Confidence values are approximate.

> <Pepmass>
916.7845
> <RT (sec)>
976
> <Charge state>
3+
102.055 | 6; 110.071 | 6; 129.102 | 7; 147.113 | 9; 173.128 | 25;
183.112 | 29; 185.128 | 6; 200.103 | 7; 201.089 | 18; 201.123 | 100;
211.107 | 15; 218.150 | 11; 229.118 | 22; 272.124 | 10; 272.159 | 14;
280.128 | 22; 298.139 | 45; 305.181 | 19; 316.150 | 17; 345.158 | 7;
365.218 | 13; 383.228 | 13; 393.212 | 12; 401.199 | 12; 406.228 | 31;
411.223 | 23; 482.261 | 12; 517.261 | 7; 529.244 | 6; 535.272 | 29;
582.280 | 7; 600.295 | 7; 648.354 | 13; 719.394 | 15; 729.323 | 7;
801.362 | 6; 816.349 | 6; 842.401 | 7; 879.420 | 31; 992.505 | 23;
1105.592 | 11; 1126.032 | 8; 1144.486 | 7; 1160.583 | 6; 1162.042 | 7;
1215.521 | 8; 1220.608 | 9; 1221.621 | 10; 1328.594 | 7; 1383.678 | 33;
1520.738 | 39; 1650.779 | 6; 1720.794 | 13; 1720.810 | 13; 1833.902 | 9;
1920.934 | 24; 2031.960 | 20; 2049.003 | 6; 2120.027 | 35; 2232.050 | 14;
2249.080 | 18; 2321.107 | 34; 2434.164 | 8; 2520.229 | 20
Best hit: EVSLAEAQSLAEHYDILC(+57.02)AIETSAK
Confidence: 0.99
Mods: carbamidomethylation on C18; Molecular formula: C118H190N30O43S; Explained intensity: 72%; Backbone bonds with an ion: 21 of 24; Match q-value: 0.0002; Observed mass: 2747.332 Da; Stretches of unproven order: E1-V2, L4-A5, A11-E12
Assigned peaks:
mz,ion
102.055,a1
110.071,imm H
129.102,y1-H2O
147.113,y1
185.128,int LA
200.103,int AQ
201.123,a2
211.107,b2-H2O
218.150,y2
229.118,b2
272.124,int AEA
272.159,int SLA
298.139,b3-H2O
305.181,y3
316.150,b3
345.158,int LC(+57.02)A
406.228,y4
411.223,b4-H2O
482.261,b5-H2O
517.261,y5-H2O
529.244,int HYDI
535.272,y5
648.354,y6
719.394,y7
879.420,y8
992.505,y9
1105.592,y10
1220.608,y11
1221.621,y11 13C
1383.678,y12
1520.738,y13
1720.810,y15
1833.902,y16
1920.934,y17
2031.960,y18-NH3
2049.003,y18
2120.027,y19
2232.050,y20-NH3
2249.080,y20
2520.229,y23

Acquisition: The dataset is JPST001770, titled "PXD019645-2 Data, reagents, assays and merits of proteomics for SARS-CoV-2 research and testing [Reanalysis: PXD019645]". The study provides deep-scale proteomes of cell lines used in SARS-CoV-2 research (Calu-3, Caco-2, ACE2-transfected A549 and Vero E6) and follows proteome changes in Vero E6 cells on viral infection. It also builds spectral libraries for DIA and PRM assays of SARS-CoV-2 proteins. The protease used was trypsin. Mass spectrometer used: Orbitrap Fusion Lumos.